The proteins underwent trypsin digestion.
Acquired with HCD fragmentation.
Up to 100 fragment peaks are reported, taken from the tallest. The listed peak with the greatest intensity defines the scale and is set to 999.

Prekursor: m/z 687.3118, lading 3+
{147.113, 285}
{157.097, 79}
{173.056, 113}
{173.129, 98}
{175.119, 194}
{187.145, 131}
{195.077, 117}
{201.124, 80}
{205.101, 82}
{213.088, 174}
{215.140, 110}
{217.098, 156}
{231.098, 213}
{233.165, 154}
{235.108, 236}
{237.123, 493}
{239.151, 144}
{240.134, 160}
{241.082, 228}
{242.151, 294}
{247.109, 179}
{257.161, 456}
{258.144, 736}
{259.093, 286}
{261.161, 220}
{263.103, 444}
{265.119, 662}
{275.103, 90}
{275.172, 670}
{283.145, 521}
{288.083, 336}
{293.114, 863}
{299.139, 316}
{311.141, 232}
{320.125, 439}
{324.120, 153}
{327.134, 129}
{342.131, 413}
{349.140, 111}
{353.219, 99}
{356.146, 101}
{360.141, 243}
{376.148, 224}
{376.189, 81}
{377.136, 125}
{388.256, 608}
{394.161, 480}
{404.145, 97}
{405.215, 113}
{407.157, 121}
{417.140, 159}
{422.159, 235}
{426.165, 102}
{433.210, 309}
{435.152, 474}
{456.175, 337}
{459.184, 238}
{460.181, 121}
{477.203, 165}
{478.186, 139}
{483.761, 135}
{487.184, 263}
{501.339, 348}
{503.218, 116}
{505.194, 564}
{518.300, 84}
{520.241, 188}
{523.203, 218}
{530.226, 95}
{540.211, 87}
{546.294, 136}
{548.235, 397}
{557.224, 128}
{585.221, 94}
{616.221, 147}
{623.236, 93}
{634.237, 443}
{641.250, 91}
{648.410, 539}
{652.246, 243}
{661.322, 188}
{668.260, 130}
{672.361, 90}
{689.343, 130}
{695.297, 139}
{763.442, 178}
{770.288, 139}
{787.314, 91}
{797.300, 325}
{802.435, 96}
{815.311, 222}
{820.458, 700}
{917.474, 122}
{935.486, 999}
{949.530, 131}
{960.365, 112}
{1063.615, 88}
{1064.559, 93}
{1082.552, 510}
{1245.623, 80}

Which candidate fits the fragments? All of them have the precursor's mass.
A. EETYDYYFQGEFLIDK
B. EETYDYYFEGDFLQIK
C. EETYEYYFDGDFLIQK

C

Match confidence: high, 99%
Peak annotations: 147.113 = y1 +K, 275.172 = y2 +Q, 388.256 = y3 +I, 501.339 = y4 +L, 648.410 = y5 +F, 763.442 = y6 +D, 820.458 = y7 +G, 935.486 = y8 +D, 1082.552 = y9 +F, 1245.623 = y10 +Y, 259.093 = b2 +EE, 360.141 = b3 +T, 523.203 = b4 +Y, 652.246 = b5 +E, 815.311 = b6 +Y, 257.161 = y2-H2O, 258.144 = y2-NH3, 917.474 = y8-H2O, 241.082 = b2-H2O, 342.131 = b3-H2O, 505.194 = b4-H2O, 634.237 = b5-H2O, 797.300 = b6-H2O, 960.365 = b7-H2O, 231.098 = a2, 787.314 = a6, 288.083 = internal DGD, 320.125 = internal FDG, 376.148 = internal ETY-H2O, 376.189 = internal DFL, 394.161 = internal ETY, 426.165 = internal YFD, 433.210 = internal GDFL, 435.152 = internal FDGD, 456.175 = internal YEY, 557.224 = internal TYEY